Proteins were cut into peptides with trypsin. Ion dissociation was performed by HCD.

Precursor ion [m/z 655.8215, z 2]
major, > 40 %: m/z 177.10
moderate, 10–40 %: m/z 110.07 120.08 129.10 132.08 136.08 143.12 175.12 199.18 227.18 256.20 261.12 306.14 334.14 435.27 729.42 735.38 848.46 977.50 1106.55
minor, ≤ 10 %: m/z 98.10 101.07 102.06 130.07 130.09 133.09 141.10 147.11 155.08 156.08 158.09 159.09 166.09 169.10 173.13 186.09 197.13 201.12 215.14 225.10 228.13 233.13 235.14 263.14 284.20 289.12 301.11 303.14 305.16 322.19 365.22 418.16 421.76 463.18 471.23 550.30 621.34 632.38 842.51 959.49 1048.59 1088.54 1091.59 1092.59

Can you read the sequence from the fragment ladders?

The 2+ precursor at m/z 655.8215 corresponds to a neutral mass of 1309.628 Da.

y ladder (C-terminus first), start = water + proton (19.018):
y1 175.12: +156.10 = R
y2 322.19: +147.07 = F
y3 435.27: +113.08 = L/I
y4 550.30: +115.03 = D
y5 621.34: +71.04 = A
y6 735.38: +114.04 = N
y7 848.46: +113.08 = L/I
y8 977.50: +129.04 = E
y9 1106.55: +129.05 = E
Remaining mass between the last y ion and MH+: 204.09 = F with the terminal +57.02

b-ion series, N-terminus onward, starting at 1.007 (a proton):
b2 334.14: +333.13 = a gap that could be F + W, or M(+15.99) + W
b3 463.18: +129.04 = E

The sequence assigned to this spectrum is (+57.02)-FEELNADLFR, and its computed mass is 1309.630 Da. The ladders do not distinguish L from I.

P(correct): 0.85
Peak identities: 175.12 y1 | 322.19 y2 | 435.27 y3 | 550.30 y4 | 621.34 y5 | 735.38 y6 | 848.46 y7 | 977.50 y8 | 1106.55 y9 | 334.14 b2 | 463.18 b3 | 158.09 y1-NH3 | 305.16 y2-NH3 | 959.49 y8-H2O | 1088.54 y9-H2O | 177.10 a1 | 306.14 a2 | 186.09 internal-NA | 228.13 internal-LN | 301.11 internal-NAD | 102.06 Imm-E | 120.08 Imm-F